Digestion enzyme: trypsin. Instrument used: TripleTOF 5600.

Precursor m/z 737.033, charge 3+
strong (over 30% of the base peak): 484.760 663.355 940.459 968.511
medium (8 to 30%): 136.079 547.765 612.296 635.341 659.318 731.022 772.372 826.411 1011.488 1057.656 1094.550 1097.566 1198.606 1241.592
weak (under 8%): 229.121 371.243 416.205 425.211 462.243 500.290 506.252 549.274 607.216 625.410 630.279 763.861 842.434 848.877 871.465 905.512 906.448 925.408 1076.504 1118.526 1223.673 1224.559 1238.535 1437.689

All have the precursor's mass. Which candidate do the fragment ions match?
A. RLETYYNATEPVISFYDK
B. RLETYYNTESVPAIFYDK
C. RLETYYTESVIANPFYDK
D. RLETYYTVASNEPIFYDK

Choice A (RLETYYNATEPVISFYDK). How many b and y ions does each candidate match? 15 for A, 5 for B, 4 for C and 6 for D.

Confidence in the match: 0.99
Labelled peaks: 136.079 -> imm(Y), 371.243 -> a3, 425.211 -> y3, 484.760 -> y8^2, 500.290 -> b4, 506.252 -> b8^2, 547.765 -> b9-H2O^2, 549.274 -> y9^2, 612.296 -> b10-H2O^2, 659.318 -> y5, 663.355 -> b5, 731.022 -> prec-H2O^3, 826.411 -> b6, 871.465 -> y7, 940.459 -> b7, 968.511 -> y8, 1011.488 -> b8, 1094.550 -> b9-H2O, 1097.566 -> y9, 1198.606 -> y10, 1224.559 -> b10-NH3, 1241.592 -> b10, 1437.689 -> b12